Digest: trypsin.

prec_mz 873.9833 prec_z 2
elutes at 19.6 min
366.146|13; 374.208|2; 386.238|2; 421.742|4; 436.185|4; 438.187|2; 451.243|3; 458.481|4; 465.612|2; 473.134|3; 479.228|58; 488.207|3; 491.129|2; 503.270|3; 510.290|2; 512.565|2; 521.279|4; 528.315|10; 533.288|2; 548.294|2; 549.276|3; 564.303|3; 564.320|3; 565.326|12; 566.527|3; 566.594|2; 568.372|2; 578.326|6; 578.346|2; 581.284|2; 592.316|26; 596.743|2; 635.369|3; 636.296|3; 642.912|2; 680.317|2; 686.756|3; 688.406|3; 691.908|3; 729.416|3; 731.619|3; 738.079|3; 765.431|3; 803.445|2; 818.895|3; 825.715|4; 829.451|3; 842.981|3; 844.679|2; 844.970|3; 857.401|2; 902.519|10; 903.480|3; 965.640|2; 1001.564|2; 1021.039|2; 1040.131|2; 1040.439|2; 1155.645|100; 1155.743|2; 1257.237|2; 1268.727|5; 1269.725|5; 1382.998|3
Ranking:
1) AFM[Oxidation]LIPGVVDGVFLPR: 0.90
PTMs: oxidation on M3 | Molecular formula: C83H131N19O20S | Calculated mass: 1745.9538 Da | Precursor mass error: -1.0 ppm | Matched intensity: 65% | Observed mass: 1745.952 Da
Peak annotations: 688.406: y6; 803.445: y7; 902.519: y8; 1001.564: y9; 1155.645: y11; 578.326: y11^2; 1268.727: y12; 366.146: b3; 479.228: b4; 592.316: b5; 521.279: y10-NH3^2; 829.451: y15-H2O^2; 528.315: b5-CH4SO; 564.320: a5; 374.208: M[Oxidation]LI internal; 1269.725: y12 iso1